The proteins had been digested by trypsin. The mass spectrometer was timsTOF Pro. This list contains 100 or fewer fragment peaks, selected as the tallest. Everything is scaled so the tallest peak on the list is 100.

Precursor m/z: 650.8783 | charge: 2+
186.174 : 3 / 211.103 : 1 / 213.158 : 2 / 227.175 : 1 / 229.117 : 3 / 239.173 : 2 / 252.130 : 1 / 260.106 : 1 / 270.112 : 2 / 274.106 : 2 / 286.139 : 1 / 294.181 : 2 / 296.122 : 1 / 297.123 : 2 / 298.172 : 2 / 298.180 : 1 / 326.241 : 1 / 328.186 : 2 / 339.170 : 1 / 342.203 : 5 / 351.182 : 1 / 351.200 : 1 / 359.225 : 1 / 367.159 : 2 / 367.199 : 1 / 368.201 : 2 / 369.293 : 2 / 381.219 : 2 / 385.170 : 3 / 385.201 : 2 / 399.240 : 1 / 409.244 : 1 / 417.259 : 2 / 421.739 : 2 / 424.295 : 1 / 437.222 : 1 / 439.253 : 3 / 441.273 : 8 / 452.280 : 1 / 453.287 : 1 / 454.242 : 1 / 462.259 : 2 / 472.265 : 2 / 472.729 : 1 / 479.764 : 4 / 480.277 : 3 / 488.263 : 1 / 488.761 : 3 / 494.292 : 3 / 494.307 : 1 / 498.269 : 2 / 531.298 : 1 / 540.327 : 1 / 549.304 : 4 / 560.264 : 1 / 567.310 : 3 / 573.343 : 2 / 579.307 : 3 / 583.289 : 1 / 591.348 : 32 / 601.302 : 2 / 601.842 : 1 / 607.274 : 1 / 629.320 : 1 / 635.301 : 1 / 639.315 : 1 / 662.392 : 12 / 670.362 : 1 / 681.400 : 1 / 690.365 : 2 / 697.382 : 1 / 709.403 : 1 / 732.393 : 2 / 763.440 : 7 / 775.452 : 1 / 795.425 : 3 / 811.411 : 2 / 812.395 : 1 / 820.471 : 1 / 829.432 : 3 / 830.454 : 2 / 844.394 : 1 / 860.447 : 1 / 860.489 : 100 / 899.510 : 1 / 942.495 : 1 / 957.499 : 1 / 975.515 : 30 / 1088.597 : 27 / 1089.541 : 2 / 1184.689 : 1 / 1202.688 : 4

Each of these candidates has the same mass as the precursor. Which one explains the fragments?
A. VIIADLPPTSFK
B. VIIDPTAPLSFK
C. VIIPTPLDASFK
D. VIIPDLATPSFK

B

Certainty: 0.99
Interpreted peaks: 294.18 is y2 +FK; 381.22 is y3 +S; 494.29 is y4 +L; 591.35 is y5 +P; 662.39 is y6 +A; 763.44 is y7 +T; 860.49 is y8 +P; 975.52 is y9 +D; 488.26 is y9²⁺; 1088.60 is y10 +I; 213.16 is b2 +VI; 326.24 is b3 +I; 441.27 is b4 +D; 573.34 is y5-H2O; 421.74 is y8-H2O²⁺; 957.50 is y9-H2O; 227.18 is int. II; 229.12 is int. ID; 342.20 is int. IID; 367.20 is int. PTAP; 385.17 is int. DPTA; 439.25 is int. IIDP; 567.31 is int. PTAPLS